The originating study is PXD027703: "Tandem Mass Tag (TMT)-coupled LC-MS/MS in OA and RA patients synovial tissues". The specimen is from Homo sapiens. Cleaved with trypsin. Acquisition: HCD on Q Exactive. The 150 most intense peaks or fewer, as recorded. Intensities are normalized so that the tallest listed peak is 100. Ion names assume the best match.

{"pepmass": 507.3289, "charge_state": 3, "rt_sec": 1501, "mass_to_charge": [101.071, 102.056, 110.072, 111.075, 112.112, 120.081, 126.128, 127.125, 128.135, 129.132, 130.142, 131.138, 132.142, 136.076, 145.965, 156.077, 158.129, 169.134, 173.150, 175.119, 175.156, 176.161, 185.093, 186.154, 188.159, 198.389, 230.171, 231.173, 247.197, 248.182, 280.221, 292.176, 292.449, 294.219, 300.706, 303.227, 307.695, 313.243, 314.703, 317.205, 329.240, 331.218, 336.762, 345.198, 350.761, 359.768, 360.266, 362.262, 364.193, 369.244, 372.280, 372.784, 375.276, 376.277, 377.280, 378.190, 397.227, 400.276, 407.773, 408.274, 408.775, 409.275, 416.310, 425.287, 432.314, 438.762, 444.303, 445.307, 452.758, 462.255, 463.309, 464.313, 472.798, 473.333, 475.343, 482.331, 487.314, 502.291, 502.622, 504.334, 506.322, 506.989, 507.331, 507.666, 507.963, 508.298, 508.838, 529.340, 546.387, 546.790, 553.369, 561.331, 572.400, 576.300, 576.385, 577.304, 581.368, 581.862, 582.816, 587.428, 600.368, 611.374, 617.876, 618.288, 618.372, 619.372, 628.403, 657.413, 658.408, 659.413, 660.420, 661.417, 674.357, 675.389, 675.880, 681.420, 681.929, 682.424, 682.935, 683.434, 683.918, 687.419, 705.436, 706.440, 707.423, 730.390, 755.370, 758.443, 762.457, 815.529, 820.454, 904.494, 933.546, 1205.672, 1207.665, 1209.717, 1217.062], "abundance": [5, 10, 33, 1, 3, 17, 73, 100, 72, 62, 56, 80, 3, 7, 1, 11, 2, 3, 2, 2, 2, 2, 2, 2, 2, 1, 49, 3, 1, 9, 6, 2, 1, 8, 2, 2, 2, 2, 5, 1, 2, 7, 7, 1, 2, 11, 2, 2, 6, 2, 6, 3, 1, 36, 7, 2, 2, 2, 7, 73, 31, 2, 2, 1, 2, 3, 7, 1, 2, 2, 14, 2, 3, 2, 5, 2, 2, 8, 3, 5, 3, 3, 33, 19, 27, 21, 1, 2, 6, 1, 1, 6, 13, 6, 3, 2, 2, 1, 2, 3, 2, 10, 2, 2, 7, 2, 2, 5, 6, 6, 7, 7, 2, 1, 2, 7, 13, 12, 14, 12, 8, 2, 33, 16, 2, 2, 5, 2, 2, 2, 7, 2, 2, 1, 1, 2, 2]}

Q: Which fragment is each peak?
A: 376.28 is y_1+, 463.31 is y_2+, 705.44 is y_4+, 820.45 is y_5+, 933.55 is y_6+, 587.43 is b_1+, 294.22 is b_1++, 350.76 is b_2++, 408.27 is b_3++, 472.80 is b_4++, 529.34 is b_5++, 687.42 is y_4-H2O+, 507.33 is p+++, 102.06 is Imm-E, 230.17 is tag ion, 126.13 is reporter, 127.13 is reporter, 128.14 is reporter, 129.13 is reporter, 130.14 is reporter, 131.14 is reporter, 132.14 is reporter iso1, 231.17 is tag ion iso1, 377.28 is y_1+ iso1, 408.78 is b_3++ iso1, 409.28 is b_3++ iso2, 464.31 is y_2+ iso1, 507.67 is p+++ iso1, 706.44 is y_4+ iso1

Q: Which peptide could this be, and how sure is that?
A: [TMT6plex]-K[TMT6plex]LN[Deamidated]EISK[TMT6plex]
Confidence: strong, 95%

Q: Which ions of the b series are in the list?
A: b1, b2, b3, b4 and b5.

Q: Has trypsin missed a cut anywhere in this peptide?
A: 1 left uncut: after K1.